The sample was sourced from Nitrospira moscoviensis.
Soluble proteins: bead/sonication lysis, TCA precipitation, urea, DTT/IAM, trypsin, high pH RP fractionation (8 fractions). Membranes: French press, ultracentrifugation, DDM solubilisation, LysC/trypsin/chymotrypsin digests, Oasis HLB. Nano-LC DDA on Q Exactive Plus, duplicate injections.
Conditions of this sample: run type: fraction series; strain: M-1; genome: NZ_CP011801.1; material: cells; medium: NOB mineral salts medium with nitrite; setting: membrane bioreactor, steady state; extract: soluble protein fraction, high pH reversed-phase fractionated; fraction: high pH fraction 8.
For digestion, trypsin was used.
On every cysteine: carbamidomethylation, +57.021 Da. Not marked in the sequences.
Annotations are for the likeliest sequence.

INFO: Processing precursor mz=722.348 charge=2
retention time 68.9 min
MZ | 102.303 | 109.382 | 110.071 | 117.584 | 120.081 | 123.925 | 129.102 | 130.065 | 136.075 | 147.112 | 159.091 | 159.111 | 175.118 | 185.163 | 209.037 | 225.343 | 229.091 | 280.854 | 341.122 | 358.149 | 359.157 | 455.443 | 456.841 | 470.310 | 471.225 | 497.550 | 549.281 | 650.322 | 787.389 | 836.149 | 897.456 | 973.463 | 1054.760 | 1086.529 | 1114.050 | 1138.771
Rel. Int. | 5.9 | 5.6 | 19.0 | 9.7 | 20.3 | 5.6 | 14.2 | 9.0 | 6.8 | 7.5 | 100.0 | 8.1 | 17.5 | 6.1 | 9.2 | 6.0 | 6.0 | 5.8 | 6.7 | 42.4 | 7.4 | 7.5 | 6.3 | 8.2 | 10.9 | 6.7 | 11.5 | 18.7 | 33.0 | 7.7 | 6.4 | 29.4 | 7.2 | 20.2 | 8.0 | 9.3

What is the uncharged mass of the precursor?
Applying (m/z − 1.00728) × 2 yields 1442.681 Da.

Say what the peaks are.
- 159.091: imm. W
- 358.149: b3
- 787.389: y6
- 973.463: y7
- 110.071: imm. H
- 650.322: y5
- 175.118: y1
- 549.281: y4
- 341.122: b3-NH3

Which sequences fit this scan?
NGWLWHTLTCR [very high]

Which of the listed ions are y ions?
y1, y4, y5, y6 and y7.

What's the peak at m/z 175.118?
It is y1 at m/z 175.118: the last residue (R), charge 1+.